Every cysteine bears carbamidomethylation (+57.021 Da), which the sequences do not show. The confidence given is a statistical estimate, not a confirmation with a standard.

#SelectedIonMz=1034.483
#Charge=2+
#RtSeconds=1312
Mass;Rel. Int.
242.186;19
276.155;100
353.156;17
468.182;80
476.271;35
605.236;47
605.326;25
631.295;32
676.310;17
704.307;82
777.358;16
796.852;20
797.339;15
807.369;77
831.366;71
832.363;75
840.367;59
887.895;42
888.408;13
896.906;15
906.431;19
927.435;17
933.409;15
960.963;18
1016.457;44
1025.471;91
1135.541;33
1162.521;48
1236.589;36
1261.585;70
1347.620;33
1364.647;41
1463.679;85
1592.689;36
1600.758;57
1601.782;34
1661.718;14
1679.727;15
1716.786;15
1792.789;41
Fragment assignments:
276.155  y(2) +KE
476.271  y(4) +SL
807.369  y(7) +SDE
906.431  y(8) +V
1135.541  y(10) +TQ
1236.589  y(11) +T
1364.647  y(12) +Q
1600.758  y(14) +HV
353.156  b(4)
468.182  b(5) +D
605.236  b(6) +H
704.307  b(7) +V
832.363  b(8) +Q
933.409  b(9) +T
1162.521  b(11) +TQ
1261.585  b(12) +V
631.295  b(12)++
1592.689  b(15) +SDE
796.852  b(15)++
1679.727  b(16) +S
840.367  b(16)++
1792.789  b(17) +L
896.906  b(17)++
960.963  b(18)++ +K
1347.620  y(12)-NH3
1016.457  b(10)-H2O
1661.718  b(16)-H2O
831.366  b(16)-H2O++
887.895  b(17)-H2O++
888.408  b(17)-NH3++
676.310  a(7)
1025.471  parent-H2O++
242.186  LK internal
Candidate sequences:
- GSAHDHVQTTQVSDESLKE (99%)
Elemental formula: C84H134N26O35
Monoisotopic mass: 2066.9505 Da
Explained intensity: 87%
Bond coverage: 12 of 18
Source protein: T-complex protein 1 subunit gamma (A0A7M6UMW5)
Residues: 532-550
Precursor neutral mass: 2066.951 Da

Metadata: Source organism: Nasonia vitripennis. The digestion used trypsin. Which instrument? Q Exactive HF.